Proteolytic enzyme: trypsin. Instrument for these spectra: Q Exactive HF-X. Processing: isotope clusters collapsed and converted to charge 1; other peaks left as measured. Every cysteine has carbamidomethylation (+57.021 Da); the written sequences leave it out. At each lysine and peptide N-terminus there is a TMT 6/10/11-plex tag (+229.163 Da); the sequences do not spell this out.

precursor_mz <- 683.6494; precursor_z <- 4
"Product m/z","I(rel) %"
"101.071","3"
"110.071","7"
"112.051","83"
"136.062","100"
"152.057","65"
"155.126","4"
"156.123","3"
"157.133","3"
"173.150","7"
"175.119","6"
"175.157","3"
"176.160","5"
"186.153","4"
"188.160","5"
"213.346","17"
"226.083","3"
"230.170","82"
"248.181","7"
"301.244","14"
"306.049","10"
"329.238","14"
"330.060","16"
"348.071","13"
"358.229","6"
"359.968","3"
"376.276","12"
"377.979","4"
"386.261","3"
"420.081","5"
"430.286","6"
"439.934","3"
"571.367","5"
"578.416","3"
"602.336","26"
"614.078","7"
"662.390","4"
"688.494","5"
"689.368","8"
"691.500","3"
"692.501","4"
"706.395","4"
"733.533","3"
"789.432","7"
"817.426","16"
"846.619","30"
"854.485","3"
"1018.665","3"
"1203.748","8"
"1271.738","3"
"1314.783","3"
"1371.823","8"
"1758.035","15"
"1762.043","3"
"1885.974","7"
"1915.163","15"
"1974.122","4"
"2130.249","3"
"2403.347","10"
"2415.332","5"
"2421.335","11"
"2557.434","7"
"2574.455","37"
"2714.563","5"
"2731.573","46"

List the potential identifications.
1. VTGDSQPKEQGQGDLKK [99%]

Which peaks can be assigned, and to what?
immonium Q at 101.071 | whole tag at 230.170 | a1+ at 301.244 | b1+ at 329.238 | y1+ at 376.276 | b2+ at 430.286 | b4+ at 602.336 | b5+ at 689.368 | y2+ at 733.533 | a6+ at 789.432 | b6+ at 817.426 | y3+ at 846.619 | y5+ at 1018.665 | y7+ at 1203.748 | b8+ at 1271.738 | y8-NH3+ at 1314.783 | b14+ at 1885.974 | y11+ at 1915.163 | y13+ at 2130.249 | y16+ at 2403.347 | parent+ at 2731.573

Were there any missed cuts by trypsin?
2 found, after K8 and K16.

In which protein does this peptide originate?
Signal recognition particle subunit SRP72 (SRP72, O76094), residues 537 to 553.

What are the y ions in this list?
y1, y2, y3, y5, y7, y11, y13 and y16.

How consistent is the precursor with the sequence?
The error is -0.1 ppm, given a calculated m/z of 683.6495.